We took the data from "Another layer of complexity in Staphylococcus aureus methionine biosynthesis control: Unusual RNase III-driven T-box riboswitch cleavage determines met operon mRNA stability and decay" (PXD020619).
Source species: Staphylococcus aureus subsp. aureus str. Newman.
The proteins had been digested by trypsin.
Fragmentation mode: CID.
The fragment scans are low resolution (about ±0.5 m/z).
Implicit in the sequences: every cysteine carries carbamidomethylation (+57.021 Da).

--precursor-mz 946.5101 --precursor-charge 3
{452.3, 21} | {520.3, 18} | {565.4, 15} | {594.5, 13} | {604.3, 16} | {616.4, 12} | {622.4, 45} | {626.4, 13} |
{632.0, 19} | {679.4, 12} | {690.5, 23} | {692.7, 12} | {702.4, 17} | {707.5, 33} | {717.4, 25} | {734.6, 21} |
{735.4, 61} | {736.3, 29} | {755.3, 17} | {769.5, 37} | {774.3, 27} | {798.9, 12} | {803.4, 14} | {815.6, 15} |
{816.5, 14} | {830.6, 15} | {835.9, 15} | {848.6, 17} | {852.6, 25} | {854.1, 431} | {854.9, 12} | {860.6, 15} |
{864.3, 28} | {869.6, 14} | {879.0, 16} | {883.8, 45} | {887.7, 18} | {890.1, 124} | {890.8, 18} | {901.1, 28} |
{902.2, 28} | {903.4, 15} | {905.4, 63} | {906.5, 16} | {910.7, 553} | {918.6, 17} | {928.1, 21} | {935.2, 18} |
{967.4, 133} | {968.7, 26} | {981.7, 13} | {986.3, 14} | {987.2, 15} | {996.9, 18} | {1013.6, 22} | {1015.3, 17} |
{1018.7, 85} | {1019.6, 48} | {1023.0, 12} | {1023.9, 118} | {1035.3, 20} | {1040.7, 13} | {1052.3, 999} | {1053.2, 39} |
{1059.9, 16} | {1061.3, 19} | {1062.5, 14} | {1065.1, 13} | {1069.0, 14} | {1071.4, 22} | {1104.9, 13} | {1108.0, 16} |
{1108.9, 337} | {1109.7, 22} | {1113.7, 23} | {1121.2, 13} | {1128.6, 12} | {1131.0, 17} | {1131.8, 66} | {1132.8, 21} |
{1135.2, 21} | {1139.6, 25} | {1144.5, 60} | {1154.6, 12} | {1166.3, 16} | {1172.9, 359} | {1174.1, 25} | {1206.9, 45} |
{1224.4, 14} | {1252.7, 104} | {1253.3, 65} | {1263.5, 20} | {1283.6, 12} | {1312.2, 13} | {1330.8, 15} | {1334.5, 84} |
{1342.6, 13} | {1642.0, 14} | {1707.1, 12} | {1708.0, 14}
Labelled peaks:
y6	769.5
y8	1013.6
y11²⁺	690.5
y14²⁺	854.1
y15²⁺	910.7
y16²⁺	967.4
y17²⁺	1023.9
y18²⁺	1052.3
y20²⁺	1144.5
y21²⁺	1172.9
y22²⁺	1252.7
y23²⁺	1334.5
y23³⁺	890.1
b7	735.4
b9	905.4
b10	1018.7
y20-H2O²⁺	1135.2
b7-H2O	717.4
b8-H2O	774.3
b11-H2O	1113.7
y19²⁺ or b20²⁺	1108.9
b7+i	736.3
b9+i	906.5
b10+i	1019.6
Candidates: {"GIYCGAIGLLLPTEDDK[+8.0142]MIFNIPIR[+10.0083]": "near certain, 99%"}
Modifications: a heavy SILAC label on K17 and a heavy SILAC label on R25
Molecular formula: C116[13C]12H207N25[15N]6O36S2
Calculated mass: 2836.4986 Da
Share of listed intensity explained: 72%
Backbone bonds with an ion: 12 of 24
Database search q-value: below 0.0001
From protein: Anthranilate/para-aminobenzoate synthase component I (pabB, A0A0H3K7H3)
Taxon: Staphylococcus aureus
Measured neutral mass: 2836.508 Da